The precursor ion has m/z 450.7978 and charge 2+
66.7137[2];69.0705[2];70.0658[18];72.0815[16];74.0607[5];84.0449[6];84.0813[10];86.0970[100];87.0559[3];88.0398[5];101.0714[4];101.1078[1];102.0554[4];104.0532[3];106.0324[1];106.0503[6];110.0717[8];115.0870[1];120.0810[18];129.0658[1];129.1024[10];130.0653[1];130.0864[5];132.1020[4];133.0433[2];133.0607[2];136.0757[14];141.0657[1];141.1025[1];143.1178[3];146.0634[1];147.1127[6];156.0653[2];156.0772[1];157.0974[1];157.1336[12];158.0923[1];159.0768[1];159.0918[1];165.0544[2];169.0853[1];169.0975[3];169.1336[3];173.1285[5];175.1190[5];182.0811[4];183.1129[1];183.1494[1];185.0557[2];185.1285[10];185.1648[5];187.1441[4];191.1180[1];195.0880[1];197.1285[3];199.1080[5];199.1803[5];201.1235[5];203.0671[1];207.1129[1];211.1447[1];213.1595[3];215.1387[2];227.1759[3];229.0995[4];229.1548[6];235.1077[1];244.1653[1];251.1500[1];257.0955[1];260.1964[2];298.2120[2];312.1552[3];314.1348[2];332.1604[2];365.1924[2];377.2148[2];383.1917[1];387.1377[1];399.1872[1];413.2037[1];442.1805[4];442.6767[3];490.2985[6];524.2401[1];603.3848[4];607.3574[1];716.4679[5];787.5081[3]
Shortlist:
* IALLLTTR (confidence 0.99)
Modified residues: none
Formula: C41H77N11O11
Precursor mass error: +0.7 ppm
Share of listed intensity explained: 37%
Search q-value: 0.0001
Observed mass: 899.581 Da
Order not shown by the fragments: none
Peaks accounted for:
86.0970	L/I immonium
157.1336	a2
185.1285	b2
490.2985	y4
74.0607	T immonium
716.4679	y6
175.1190	y1
603.3848	y5
787.5081	y7
298.2120	b3
377.2148	y3
158.0923	y1-NH3

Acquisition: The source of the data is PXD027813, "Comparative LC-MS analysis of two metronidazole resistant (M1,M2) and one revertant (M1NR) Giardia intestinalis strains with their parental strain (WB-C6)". The sample is from Giardia lamblia ATCC 50803. Proteomic comparison of two UV-mutagenesis-derived, in vitro selected metronidazole-resistant Giardia intestinalis lines (M1, M2) and a spontaneous sensitive revertant (M1NR) with their parental line WB-C6, to find changes underlying metronidazole resistance. Four replicates per line were grown without metronidazole; M1 was also grown with 20 µM metronidazole. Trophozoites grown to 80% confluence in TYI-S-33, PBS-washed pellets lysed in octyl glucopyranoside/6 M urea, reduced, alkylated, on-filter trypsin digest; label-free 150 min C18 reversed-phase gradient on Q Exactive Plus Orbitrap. Experimental condition: material: trophozoite cells; medium: TYI-S-33; strain: WB-C6; genotype: parental, metronidazole sensitive. Digestion was done with trypsin. Fragmentation: HCD; instrument: Q Exactive Plus.